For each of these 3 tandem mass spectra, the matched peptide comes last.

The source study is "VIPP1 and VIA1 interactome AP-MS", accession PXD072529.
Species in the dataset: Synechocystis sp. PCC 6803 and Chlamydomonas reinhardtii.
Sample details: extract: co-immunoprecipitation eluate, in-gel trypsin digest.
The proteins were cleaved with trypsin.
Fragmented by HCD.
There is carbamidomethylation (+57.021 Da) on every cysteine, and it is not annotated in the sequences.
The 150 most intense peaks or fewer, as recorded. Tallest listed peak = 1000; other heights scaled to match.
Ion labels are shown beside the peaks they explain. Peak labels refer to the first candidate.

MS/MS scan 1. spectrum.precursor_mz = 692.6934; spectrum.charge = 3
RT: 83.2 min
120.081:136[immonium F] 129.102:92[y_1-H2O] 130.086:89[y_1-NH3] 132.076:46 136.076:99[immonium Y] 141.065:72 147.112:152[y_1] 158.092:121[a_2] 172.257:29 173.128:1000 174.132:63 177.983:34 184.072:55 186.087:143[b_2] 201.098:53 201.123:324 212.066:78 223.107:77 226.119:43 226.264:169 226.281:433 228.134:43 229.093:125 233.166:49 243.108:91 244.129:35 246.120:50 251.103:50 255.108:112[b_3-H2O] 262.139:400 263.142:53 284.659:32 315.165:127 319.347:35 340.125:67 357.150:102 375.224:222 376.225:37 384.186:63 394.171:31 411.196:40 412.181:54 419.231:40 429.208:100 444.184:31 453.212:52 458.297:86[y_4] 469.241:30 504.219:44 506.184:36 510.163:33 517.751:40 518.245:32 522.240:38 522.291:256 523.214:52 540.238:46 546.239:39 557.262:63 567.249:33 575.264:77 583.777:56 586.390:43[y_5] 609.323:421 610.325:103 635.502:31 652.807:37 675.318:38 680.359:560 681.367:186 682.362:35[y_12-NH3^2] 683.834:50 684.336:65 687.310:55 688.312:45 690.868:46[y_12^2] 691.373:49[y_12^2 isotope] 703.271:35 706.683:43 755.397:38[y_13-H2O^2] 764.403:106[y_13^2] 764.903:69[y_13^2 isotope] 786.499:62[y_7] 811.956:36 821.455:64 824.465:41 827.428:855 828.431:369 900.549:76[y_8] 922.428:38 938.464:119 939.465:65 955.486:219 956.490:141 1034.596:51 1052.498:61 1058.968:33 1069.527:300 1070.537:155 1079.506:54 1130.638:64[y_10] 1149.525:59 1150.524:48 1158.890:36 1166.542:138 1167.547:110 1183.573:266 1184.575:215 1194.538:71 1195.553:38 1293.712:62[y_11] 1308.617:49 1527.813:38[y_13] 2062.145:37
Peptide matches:
1) NASYLFSYTENSIKPLTK - 90%
Monoisotopic mass: 2075.0575 Da | Bond coverage: 10 of 17 | From protein: DNA-directed RNA polymerase subunit beta'' (rpoC2, Q7PCJ6) | Location: 1898-1915 | Taxon: Chlamydomonas reinhardtii

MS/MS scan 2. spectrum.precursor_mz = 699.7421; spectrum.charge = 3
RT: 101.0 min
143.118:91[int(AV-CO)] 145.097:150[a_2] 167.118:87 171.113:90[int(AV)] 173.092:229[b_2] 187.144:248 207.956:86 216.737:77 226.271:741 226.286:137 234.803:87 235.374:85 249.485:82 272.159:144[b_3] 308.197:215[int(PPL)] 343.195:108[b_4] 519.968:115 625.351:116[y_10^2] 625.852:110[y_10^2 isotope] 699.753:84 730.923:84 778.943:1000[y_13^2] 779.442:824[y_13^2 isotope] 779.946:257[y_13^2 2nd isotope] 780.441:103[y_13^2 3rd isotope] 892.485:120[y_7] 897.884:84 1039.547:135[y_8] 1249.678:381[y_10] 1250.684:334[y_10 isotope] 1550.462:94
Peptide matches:
1) TAVAVVPPLPIFSPELYKR - 90%
Monoisotopic mass: 2096.2034 Da | Bond coverage: 7 of 18 | From protein: DNA-directed RNA polymerase subunit beta C-terminal section (rpoB2, Q8HTL7) | Location: 52-70 | Taxon: Chlamydomonas reinhardtii

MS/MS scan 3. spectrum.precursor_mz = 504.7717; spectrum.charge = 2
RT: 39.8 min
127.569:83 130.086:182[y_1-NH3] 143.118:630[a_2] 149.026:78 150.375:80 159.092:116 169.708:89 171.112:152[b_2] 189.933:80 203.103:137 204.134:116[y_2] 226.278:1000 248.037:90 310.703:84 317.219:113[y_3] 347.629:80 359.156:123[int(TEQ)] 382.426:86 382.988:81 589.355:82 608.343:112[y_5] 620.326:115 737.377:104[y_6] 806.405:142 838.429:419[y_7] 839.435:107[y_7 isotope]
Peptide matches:
1) AVTEQYLGK - 99%
Monoisotopic mass: 1007.5288 Da | Bond coverage: 5 of 8 | From protein: Uncharacterized protein (CHLRE_08g365692v5, A0A2K3DGU2) | Location: 365-373 | Taxon: Chlamydomonas reinhardtii